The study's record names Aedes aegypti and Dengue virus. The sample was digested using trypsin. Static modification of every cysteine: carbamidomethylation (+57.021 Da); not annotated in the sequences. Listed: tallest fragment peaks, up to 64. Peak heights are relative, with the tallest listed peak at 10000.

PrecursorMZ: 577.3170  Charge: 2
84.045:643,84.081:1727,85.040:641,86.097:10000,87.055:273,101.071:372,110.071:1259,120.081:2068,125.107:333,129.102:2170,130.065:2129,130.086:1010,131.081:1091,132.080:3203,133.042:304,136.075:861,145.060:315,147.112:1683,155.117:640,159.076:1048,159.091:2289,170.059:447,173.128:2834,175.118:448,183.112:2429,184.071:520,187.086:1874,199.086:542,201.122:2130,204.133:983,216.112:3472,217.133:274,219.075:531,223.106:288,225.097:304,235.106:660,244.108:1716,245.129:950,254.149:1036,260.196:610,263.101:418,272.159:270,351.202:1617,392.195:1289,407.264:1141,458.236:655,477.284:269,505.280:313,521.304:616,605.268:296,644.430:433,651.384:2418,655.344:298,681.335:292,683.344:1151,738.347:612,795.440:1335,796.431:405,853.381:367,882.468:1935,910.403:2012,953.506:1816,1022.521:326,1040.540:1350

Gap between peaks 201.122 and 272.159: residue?
The gap is 71.037, which matches alanine (A), residue mass 71.037.

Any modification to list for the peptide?
No, none to report.

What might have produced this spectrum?
LSASGSPFFLK
Reliability: secure

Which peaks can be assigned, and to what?
imm(K-NH3) at 84.081; imm(L/I) at 86.097; imm(F) at 120.081; y(1)-H2O at 129.102; y(1)-NH3 at 130.086; internal SA-CO at 131.081; internal SG at 145.060; y(1) at 147.112; internal SA at 159.076; a(2) at 173.128; b(2)-H2O at 183.112; b(2) at 201.122; internal PF-CO at 217.133; internal PF at 245.129; b(3)-H2O at 254.149; y(2) at 260.196; b(3) at 272.159; internal PFF at 392.195; y(3) at 407.264; internal PFFL at 505.280; y(5) at 651.384; y(7) at 795.440; y(8) at 882.468; y(9) at 953.506; y(10)-H2O at 1022.521; y(10) at 1040.540

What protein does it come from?
ABC transporter domain-containing protein (5576678, A0A1S4FWU1, Aedes aegypti), residues 695 to 705; number of other genes with the same peptide: 2.

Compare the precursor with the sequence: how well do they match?
The computed m/z is 577.3162; the error is therefore +1.3 ppm.

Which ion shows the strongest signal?
The peak at m/z 86.097 belongs to imm(L/I), i.e. the immonium ion of leucine or isoleucine.